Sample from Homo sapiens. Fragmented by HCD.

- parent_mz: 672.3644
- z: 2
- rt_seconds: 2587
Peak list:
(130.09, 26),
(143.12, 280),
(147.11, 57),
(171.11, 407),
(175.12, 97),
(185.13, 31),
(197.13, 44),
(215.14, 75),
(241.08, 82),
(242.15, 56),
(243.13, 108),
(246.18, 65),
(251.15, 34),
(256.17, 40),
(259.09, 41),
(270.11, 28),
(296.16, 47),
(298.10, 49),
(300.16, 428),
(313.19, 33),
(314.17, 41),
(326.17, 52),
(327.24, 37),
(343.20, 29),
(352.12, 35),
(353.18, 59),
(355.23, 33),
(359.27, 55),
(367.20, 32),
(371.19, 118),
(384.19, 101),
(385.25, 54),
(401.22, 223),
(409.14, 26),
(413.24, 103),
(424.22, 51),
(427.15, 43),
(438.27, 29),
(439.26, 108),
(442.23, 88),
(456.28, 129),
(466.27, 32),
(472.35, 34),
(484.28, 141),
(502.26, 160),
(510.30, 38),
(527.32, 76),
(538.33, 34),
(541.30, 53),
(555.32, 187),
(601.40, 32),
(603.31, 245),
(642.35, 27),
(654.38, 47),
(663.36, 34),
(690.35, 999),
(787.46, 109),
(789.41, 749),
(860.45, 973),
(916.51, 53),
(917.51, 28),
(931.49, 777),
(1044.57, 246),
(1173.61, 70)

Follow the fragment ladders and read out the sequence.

Precursor: m/z 672.3644; charge: 2+; neutral mass: 1342.714 Da.

y series, C-terminal residue first, counted from water plus a proton (19.018):
y1 175.12: +156.10 = R
y3 401.22: +226.10 = a gap consistent with E + P
y4 502.26: +101.04 = T
y5 603.31: +101.05 = T
y6 690.35: +87.04 = S
y7 789.41: +99.06 = V
y8 860.45: +71.04 = A
y9 931.49: +71.04 = A
y10 1044.57: +113.08 = L/I
y11 1173.61: +129.04 = E
Step from the last y ion to MH+: 170.11 = a gap consistent with A + V, or G + L/I

b series, reading in from the N-terminus, initial value a proton (1.007):
b2 171.11: +170.10 = a gap consistent with A + V, or G + L/I
b3 300.16: +129.05 = E
b4 413.24: +113.08 = L/I
b5 484.28: +71.04 = A
b6 555.32: +71.04 = A
b7 654.38: +99.06 = V

Partial sequence: <170.10>ELAAVSTT<226.10>R. Leu and Ile weigh the same, so both are written L.

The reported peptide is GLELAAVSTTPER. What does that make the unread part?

The gap of 170.10 is GL, calculated 170.106.
The gap of 226.10 is PE, calculated 226.095.
Total: 1342.709 Da calculated, 1342.714 Da from the precursor.

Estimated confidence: 99%
Fragment matches: a2 at 143.12, b2 at 171.11, y1 at 175.12, int LA at 185.13, int LE-CO at 215.14, int AAV at 242.15, int LE at 243.13, int LAA at 256.17, int ELA-H2O at 296.16, b3 at 300.16, int ELA at 314.17, int LAAV at 355.23, y3-NH3 at 384.19, y3 at 401.22, b4 at 413.24, a5 at 456.28, b5-H2O at 466.27, b5 at 484.28, y4 at 502.26, a6 at 527.32, b6 at 555.32, y5 at 603.31, b7 at 654.38, p-H2O++ at 663.36, y6 at 690.35, y7 at 789.41, y8 at 860.45, y9 at 931.49, y10 at 1044.57, y11 at 1173.61